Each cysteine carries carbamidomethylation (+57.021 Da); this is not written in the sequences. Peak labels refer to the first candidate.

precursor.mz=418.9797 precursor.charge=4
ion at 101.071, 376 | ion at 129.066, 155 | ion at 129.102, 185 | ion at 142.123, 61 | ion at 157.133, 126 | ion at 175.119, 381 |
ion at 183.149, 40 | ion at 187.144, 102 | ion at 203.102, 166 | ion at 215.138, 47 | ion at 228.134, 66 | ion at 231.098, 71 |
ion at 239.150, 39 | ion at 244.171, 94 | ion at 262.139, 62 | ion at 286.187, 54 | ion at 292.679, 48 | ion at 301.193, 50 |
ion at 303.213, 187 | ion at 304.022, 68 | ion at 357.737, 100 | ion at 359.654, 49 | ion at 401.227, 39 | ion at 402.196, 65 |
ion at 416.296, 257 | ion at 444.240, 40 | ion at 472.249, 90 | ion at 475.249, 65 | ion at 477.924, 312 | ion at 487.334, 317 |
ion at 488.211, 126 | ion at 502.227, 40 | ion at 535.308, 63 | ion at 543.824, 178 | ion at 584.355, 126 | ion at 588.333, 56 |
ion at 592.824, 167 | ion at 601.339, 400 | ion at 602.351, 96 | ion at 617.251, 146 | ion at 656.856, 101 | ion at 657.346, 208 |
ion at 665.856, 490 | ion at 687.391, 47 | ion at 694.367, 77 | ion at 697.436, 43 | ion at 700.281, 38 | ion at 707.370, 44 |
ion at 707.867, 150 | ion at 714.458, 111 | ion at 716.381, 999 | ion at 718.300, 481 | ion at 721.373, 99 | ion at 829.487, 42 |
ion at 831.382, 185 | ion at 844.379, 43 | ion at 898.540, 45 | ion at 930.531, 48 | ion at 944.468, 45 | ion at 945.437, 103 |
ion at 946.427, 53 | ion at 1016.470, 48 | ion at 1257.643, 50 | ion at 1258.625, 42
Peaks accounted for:
- y1 +R, 175.119
- y2 +K, 303.213
- y3 +L, 416.296
- y4 +A, 487.334
- y4^2, 244.171
- y5^2 +N, 301.193
- y6 +L, 714.458
- y6^2, 357.737
- y7 +D, 829.487
- y8 +T, 930.531
- y9^2 +R, 543.824
- y10^2 +D, 601.339
- y10^3, 401.227
- y11^2 +E, 665.856
- y11^3, 444.240
- y12^2 +T, 716.381
- y12^3, 477.924
- b2 +GA, 129.066
- y2-NH3, 286.187
- y5-NH3, 584.355
- y5-NH3^2, 292.679
- y6-NH3, 697.436
- y9-NH3^2, 535.308
- y10-NH3^2, 592.824
- y11-H2O^2, 656.856
- y11-NH3^2, 657.346
- y12-H2O^2, 707.370
- y12-NH3^2, 707.867
- a2, 101.071
- internal IT-CO, 187.144
- internal TE-CO, 203.102
- internal IT, 215.138
- internal LN, 228.134
- internal TE, 231.098
- internal DRTD, 488.211
- internal TEDR, 502.227
First choice: GAITEDRTDLNALKR (confidence 99%)
Modified residues: none; Share of listed intensity explained: 71%; Backbone bonds with an ion: 13 of 14; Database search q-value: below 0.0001

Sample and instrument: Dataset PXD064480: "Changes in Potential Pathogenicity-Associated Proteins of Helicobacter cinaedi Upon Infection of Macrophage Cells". Species sampled: Helicobacter cinaedi CCUG 18818 = ATCC BAA-847. Recorded for this sample: strain: ATCC BAA-847. Peptides were produced with trypsin as the protease. The mass spectrometer used for acquisition was Q Exactive HF.